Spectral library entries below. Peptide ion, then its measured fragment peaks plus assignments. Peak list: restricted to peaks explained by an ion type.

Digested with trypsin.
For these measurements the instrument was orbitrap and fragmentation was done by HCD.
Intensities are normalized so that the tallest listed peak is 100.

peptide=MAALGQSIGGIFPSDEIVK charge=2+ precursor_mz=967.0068
101.071	9	immonium Q
104.053	11	immonium M
120.080	22	immonium F
129.102	18	y1-H2O
130.086	7	y1-NH3
147.113	18	y1
157.133	12	internal AL-CO
175.090	23	a2
185.129	12	internal AL
186.087	10	internal GQ
201.123	5	internal SI
203.085	71	b2
216.097	5	internal QS
228.134	11	internal IGG
242.150	5	internal ALG
246.181	13	y2
255.108	9	internal GQS-H2O
256.165	5	internal AAL
273.119	10	internal GQS
274.122	100	b3
299.171	12	internal LGQ
300.119	13	internal PSD
313.186	5	internal AALG
359.211	12	a4
359.265	8	y3
375.202	5	internal GGIF
386.203	7	internal LGQS
387.206	11	b4
429.161	46	internal PSDE
444.226	5	b5
488.308	12	y4
542.244	29	internal PSDEI
603.334	6	y5
641.310	17	b7-H2O
787.418	73	y7
934.489	33	y8
1104.592	10	y10
1161.616	34	y11
1274.703	9	y12
1361.735	11	y13
Reliability: 0.99

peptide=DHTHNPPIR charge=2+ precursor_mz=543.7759
110.071	46	immonium H
112.087	4	immonium R-NH3
158.093	4	y1-NH3
175.119	39	y1
211.120	6	internal HT-CO
221.104	7	internal HT-H2O
225.099	33	a2
235.083	10	b2-H2O
239.114	21	internal HT
252.110	11	internal HN
253.094	100	b2
303.124	3	b5++
336.131	15	b3-H2O
353.157	8	internal THN
354.141	23	b3
367.210	6	y6++
368.231	7	y3-NH3
385.258	7	y3
417.733	4	y7++
463.204	4	a4
465.283	25	y4-NH3
473.192	3	b4-H2O
477.258	12	y8-H2O++
482.310	83	y4
486.264	4	y8++
491.204	5	b4
534.771	5	p-H2O++
577.250	4	a5
579.326	8	y5-NH3
587.231	4	b5-H2O
596.353	47	y5
605.244	10	b5
716.391	3	y6-NH3
733.412	60	y6
816.446	6	y7-H2O
834.461	51	y7
Reliability: 0.99

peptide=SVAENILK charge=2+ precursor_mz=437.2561
102.055	1	immonium E
129.103	6	y1-H2O
130.087	3	y1-NH3
143.118	2	internal VA-CO
147.113	8	y1
159.113	100	a2
169.098	1	b2-H2O
171.113	1	internal VA
173.093	3	internal AE-CO
187.108	14	b2
200.140	4	internal NI-CO
201.088	9	internal AE
228.135	4	internal NI
244.094	4	internal EN
258.146	1	b3
260.198	9	y2
315.131	33	internal AEN
339.168	1	internal ENI-H2O
341.219	2	internal NIL
357.178	3	internal ENI
373.283	4	y3
428.215	12	internal AENI
470.300	1	y4-NH3
487.326	5	y4
616.369	4	y5
687.406	26	y6
Reliability: 0.99

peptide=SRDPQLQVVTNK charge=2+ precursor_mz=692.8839
101.071	19	immonium Q
129.103	100	y1-H2O
130.087	25	y1-NH3
147.113	50	y1
173.129	7	internal VT-CO
183.114	6	internal VT-H2O
200.140	6	internal QV-CO
201.125	10	internal VT
216.099	9	internal TN
226.120	31	internal PQ
227.116	8	b2-NH3
228.134	6	internal QV
242.151	11	internal QL
244.129	22	y2-NH3
261.157	50	y2
345.177	16	y3-NH3
349.186	22	b6++
359.169	42	b3
362.205	56	y3
404.704	9	b7-NH3++
413.216	31	b7++
461.274	20	y4
462.751	15	b8++
467.264	5	internal PQLQ
556.290	5	a5
560.343	6	y5
584.281	47	b5
669.372	17	a6
680.341	6	b6-NH3
684.374	11	p-NH3++
697.366	37	b6
797.429	14	a7
825.426	86	b7
896.498	56	a8
924.494	66	b8
995.568	54	a9
1023.565	42	b9
1096.615	19	a10
1106.602	7	b10-H2O
1124.614	18	b10
1238.658	13	b11
Reliability: 0.99

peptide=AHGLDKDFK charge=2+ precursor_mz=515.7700
110.072	69	immonium H
120.081	25	immonium F
129.103	81	y1-H2O
130.087	30	y1-NH3
143.118	6	internal GL-CO
147.113	59	y1
171.113	8	internal GL
181.109	63	a2
195.089	10	internal HG
209.104	100	b2
244.130	20	internal DK
266.126	25	b3
276.172	5	y2-H2O
294.183	59	y2
359.157	10	internal DKD
379.211	5	b4
391.199	4	y3-H2O
409.210	14	y3
414.236	5	internal GLDK
423.201	8	internal HGLD
472.240	4	internal LDKD
480.253	26	y8++
494.238	8	b5
506.225	4	internal DKDF
537.306	12	y4
652.333	9	y5
719.353	6	b7-H2O
737.360	10	b7
765.417	6	y6
804.434	5	y7-H2O
822.439	50	y7
Reliability: 0.99

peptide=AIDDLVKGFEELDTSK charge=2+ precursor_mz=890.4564
120.081	100	immonium F
129.102	66	y1-H2O
130.086	14	y1-NH3
147.113	43	y1
157.133	74	a2
185.128	50	b2
234.145	19	y2
335.192	18	y3
344.145	26	internal IDD
415.182	71	b4
450.220	16	y4
500.271	14	a5
528.266	15	b5
1025.477	39	y9
1153.576	36	y10
Reliability: 0.99